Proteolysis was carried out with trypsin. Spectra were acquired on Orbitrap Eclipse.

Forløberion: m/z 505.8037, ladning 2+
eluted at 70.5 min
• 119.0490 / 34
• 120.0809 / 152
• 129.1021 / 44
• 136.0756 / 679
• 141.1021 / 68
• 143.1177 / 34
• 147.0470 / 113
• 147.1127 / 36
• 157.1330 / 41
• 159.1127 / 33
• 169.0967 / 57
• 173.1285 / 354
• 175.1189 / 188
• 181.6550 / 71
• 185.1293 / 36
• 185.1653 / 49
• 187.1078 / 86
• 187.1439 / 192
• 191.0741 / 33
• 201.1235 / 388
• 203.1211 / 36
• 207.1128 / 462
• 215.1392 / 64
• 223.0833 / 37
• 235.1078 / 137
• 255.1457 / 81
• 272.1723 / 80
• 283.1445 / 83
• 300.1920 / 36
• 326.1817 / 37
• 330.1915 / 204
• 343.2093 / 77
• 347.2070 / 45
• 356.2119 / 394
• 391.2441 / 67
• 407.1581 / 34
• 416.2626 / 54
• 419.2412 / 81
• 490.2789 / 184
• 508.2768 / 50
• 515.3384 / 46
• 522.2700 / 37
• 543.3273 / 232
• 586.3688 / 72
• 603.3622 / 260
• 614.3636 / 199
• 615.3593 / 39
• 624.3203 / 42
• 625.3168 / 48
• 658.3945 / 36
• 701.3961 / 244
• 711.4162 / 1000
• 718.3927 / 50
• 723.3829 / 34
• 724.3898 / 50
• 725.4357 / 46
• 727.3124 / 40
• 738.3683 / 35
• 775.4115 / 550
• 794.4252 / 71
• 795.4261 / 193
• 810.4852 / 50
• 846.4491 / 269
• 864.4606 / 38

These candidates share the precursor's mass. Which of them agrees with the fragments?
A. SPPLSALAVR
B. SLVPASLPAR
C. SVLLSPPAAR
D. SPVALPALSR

The answer is SLVPASLPAR, option B. Matched ions (b and y): 1 for A, 9 for B, 5 for C and 2 for D.

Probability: 0.95
Fragment ions: y7 at 711.4162, y7(2+) at 356.2119, b2 at 201.1235, a2 at 173.1285, y5 at 543.3273, y6 at 614.3636, y1 at 175.1189, y3 at 343.2093, y8 at 810.4852, y7-H2O(2+) at 347.2070, y3-NH3 at 326.1817, b3 at 300.1920